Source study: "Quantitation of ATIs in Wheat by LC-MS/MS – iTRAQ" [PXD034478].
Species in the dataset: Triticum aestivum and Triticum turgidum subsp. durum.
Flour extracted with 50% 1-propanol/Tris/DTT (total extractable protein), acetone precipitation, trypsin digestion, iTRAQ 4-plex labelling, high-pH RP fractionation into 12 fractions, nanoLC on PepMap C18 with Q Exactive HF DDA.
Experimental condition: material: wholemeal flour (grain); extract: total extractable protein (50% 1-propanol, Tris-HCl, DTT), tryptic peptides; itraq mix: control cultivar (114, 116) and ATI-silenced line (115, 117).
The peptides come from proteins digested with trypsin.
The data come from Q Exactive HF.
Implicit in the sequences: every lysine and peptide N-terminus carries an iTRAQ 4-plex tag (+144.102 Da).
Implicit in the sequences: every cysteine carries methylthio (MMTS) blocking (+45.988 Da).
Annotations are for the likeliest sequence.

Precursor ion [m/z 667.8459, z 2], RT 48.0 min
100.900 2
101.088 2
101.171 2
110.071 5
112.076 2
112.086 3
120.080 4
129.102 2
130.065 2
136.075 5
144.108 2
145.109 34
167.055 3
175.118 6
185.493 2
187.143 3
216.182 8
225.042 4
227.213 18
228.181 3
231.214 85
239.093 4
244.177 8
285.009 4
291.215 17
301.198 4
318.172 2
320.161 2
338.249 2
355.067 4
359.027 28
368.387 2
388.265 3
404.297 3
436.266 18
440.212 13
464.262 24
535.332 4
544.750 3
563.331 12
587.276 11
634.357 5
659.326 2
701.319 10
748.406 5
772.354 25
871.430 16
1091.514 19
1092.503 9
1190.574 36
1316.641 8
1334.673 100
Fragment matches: imm. F (120.080), imm. Y (136.075), tag ion (145.109), a1 (216.182), b1 (244.177), y1 (291.215), b2 (301.198), internal GYV (320.161), a3 (436.266), y2 (440.212), b3 (464.262), a4 (535.332), b4 (563.331), y3 (587.276), b5 (634.357), p-NH3++ (659.326), y4 (701.319), b6 (748.406), y5 (772.354), y6 (871.430), y8 (1091.514), p (1334.673)
Interpretation: VGYVANFCK
Match confidence: 0.99
Theoretical neutral mass: 1333.6766 Da
Mass error: +0.5 ppm
Explained intensity: 58%
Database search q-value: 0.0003
Order not shown by the fragments: none